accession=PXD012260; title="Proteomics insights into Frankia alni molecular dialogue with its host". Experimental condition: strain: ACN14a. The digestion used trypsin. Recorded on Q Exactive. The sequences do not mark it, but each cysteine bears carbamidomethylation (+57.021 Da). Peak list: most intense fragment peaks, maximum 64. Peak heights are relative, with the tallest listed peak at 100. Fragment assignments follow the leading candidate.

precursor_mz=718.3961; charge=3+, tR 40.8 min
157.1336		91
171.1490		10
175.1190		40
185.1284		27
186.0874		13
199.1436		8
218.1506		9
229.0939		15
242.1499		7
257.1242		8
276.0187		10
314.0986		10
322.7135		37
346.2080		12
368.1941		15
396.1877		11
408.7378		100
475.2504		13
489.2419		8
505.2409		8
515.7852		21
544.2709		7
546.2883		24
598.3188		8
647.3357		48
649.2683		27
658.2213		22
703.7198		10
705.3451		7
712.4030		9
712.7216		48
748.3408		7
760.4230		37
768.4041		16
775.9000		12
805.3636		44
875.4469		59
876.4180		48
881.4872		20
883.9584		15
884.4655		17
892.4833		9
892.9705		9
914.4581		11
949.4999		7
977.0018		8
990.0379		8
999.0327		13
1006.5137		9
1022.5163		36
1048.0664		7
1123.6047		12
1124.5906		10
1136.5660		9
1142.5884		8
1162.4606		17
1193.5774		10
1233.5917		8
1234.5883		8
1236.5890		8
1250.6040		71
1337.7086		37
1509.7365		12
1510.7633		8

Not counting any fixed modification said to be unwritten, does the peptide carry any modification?
The answer is no.

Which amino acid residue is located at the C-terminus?
R (arginine).

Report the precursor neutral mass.
Computed: 2152.166 Da. Method: (m/z − 1.00728) × 3.

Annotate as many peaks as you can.
175.1190 → y1+
322.7135 → y5++
408.7378 → y7++
515.7852 → y9++
892.4833 → y16++
949.4999 → y17++
999.0327 → y18++
768.4041 → b7+
881.4872 → b8+
1123.6047 → b10+
1337.7086 → b12+
1509.7365 → b14+
990.0379 → b18++
914.4581 → y8-NH3+
1142.5884 → y10-NH3+
883.9584 → y16-NH3++
712.4030 → prec-H2O+++
712.7216 → prec-NH3+++
884.4655 → y16-NH3++ isotope

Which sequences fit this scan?
RVNPETAIIEVDGDRIVTR - 0.99
Likely interfering peptide: AIGGNFDLTAEQAK (2+), giving b2+ 185.1284, y2+ 218.1506, b3+ 242.1499, y3+ 346.2080, y4+ 475.2504, y5+ 546.2883, y6+ 647.3357, y7+ 760.4230, y8+ 875.4469, y9+ 1022.5163, y11+ 1193.5774, y12+ 1250.6040